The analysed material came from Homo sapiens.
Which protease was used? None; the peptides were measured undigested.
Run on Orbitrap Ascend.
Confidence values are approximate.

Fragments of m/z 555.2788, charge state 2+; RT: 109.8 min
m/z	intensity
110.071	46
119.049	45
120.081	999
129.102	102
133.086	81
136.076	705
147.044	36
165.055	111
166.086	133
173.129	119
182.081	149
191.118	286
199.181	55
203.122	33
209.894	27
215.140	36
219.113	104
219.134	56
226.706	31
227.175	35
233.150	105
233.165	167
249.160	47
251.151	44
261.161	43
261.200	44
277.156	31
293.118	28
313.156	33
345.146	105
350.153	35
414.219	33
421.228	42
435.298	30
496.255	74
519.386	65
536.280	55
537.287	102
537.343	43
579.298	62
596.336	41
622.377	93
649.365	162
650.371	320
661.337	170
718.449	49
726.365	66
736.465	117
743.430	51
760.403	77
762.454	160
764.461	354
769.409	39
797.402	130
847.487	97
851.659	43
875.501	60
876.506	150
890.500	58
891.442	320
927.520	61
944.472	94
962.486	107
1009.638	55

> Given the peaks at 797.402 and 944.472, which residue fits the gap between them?
The interval measures 147.070 and matches phenylalanine (F), residue mass 147.068.

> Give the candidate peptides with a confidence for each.
FAMVKGYFF
Confidence: high, 99%
Other candidates: none found

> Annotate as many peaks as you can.
120.08 → immonium F
136.08 → immonium Y
166.09 → y1
191.12 → a2
219.11 → b2
313.16 → y2
350.15 → b3
496.26 → KGYF internal
661.34 → y5
760.40 → y6
769.41 → a7
797.40 → b7
891.44 → y7
944.47 → b8
962.49 → y8

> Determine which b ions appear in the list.
b2, b3, b7 and b8.

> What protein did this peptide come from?
7-dehydrocholesterol reductase (DHCR7, Q9UBM7), residues 194 to 202.

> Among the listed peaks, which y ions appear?
y1, y2, y5, y6, y7 and y8.